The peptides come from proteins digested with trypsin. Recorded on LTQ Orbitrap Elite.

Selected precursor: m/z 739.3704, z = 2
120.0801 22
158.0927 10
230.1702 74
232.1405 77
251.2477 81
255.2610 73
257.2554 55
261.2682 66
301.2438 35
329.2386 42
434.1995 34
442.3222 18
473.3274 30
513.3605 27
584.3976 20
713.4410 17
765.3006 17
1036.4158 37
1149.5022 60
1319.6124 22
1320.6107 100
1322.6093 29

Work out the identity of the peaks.
y2 +GR (232.1405) | y4 +SD (434.1995) | y7 +SED (765.3006) | y10 +AAE (1036.4158) | y11 +L (1149.5022) | b1 +[+229.1629]-V (329.2386) | b2 +L (442.3222) | b3 +A (513.3605) | b4 +A (584.3976) | b5 +E (713.4410) | y1-NH3 (158.0927) | a1 (301.2438) | cleaved tag (230.1702)

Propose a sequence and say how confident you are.
[+229.1629]-VLAAESEDSDGR
ID confidence: confident